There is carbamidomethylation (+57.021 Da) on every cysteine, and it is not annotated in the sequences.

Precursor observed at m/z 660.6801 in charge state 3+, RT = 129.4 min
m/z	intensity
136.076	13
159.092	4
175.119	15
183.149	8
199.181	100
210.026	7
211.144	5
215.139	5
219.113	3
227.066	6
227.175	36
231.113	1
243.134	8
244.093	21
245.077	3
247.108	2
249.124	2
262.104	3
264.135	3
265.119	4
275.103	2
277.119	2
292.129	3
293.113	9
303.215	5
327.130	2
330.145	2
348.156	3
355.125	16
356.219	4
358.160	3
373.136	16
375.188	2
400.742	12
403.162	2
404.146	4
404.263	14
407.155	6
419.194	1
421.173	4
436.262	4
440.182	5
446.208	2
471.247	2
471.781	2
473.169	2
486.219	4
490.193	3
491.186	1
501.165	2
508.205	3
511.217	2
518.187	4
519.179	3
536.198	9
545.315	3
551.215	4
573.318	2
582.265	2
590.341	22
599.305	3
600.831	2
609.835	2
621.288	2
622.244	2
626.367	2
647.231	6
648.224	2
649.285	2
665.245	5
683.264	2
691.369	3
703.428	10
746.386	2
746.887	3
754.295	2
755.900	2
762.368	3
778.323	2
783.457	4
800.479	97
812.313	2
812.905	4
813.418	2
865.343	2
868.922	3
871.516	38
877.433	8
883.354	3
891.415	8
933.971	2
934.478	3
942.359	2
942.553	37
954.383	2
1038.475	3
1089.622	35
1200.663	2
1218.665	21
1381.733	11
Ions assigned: 175.12 [y1 +R], 303.22 [y2 +K], 404.26 [y3 +T], 590.34 [y4 +W], 703.43 [y5 +L], 800.48 [y6 +P], 400.74 [y6++], 871.52 [y7 +A], 436.26 [y7++], 942.55 [y8 +A], 471.78 [y8++], 1089.62 [y9 +F], 545.32 [y9++], 1218.67 [y10 +E], 609.84 [y10++], 1381.73 [y11 +Y], 691.37 [y11++], 812.91 [y13++ +DQ], 877.43 [y14++ +E], 933.97 [y15++ +L], 227.18 [b2 +LL], 356.22 [b3 +E], 471.25 [b4 +D], 599.31 [b5 +Q], 762.37 [b6 +Y], 891.42 [b7 +E], 1038.48 [b8 +F], 573.32 [y4-NH3], 783.46 [y6-NH3], 1200.66 [y10-H2O], 600.83 [y10-H2O++], 746.39 [y12-H2O++], 746.89 [y12-NH3++], 868.92 [y14-NH3++], 199.18 [a2], 183.15 [int PL-CO], 211.14 [int PL], 215.14 [int LE-CO], 219.11 [int FA], 227.07 [int ED-H2O], 243.13 [int LE], 244.09 [int DQ], 245.08 [int ED], 249.12 [int EF-CO], 264.14 [int QY-CO], 265.12 [int YE-CO], 275.10 [int YE-H2O], 277.12 [int EF], 292.13 [int QY], 293.11 [int YE], 330.15 [int EFA-H2O], 348.16 [int EFA], 355.13 [int EDQ-H2O], 358.16 [int LED], 373.14 [int EDQ], 403.16 [int QYE-H2O], 407.16 [int DQY], 419.19 [int EFAA], 421.17 [int QYE], 440.18 [int YEF], 486.22 [int LEDQ], 511.22 [int YEFA], 536.20 [int EDQY], 626.37 [int PLWTK], 136.08 [imm. Y], 159.09 [imm. W], 934.48 [y15++ isotope]
Call: LLEDQYEFAAPLWTKR [99%]
PTMs: none
Formula: C93H138N22O26
Backbone bonds with an ion: 15 of 15
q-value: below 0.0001
From protein: Uncharacterized protein (LtaPh_2316300, A0A640KGG8)
Protein positions: 743-758
Precursor neutral mass: 1979.018 Da

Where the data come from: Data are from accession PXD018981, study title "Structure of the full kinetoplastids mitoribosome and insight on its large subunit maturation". Species in the dataset: Leishmania tarentolae and Trypanosoma cruzi cruzi. The enzyme used for digestion was trypsin. Instrument = Q Exactive; fragmentation = HCD.